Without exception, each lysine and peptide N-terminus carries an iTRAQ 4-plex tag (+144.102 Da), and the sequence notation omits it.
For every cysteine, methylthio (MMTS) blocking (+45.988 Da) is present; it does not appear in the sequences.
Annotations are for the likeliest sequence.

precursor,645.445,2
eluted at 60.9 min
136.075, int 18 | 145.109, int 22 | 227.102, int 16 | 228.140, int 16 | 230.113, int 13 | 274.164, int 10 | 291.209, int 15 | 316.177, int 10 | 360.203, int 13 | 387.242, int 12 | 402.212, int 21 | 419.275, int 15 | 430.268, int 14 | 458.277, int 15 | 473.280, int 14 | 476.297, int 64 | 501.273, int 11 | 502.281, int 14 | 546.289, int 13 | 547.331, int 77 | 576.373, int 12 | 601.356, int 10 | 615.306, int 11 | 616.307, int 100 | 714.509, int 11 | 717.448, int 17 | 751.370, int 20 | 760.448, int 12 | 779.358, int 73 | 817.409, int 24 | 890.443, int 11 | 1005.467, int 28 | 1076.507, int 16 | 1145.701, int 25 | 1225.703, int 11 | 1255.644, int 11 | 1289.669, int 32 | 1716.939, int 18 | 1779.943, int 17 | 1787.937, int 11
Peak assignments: 291.21 -> y1, 576.37 -> y4, 714.51 -> b4, 145.11 -> cleaved tag
Proposed sequence: KLAIIATK
Chance of being right: 0.90
Could also be: nothing close
PTMs: only the fixed ones; Molecular formula: C52[13C]9H112N13[15N]3O13; Calculated monoisotopic mass: 1288.8808 Da; Observed mass: 1288.875 Da

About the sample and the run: The sample is from Acidithiobacillus ferrooxidans ATCC 53993. Conditions of this sample: strain: ATCC 53993; material: cells; itraq mix: control (114), adapted to 100 mM CdSO4 (115), 60 min shock in 75 mM CdSO4 (116). Proteolytic enzyme: trypsin. Instrument for these spectra: TripleTOF 5600.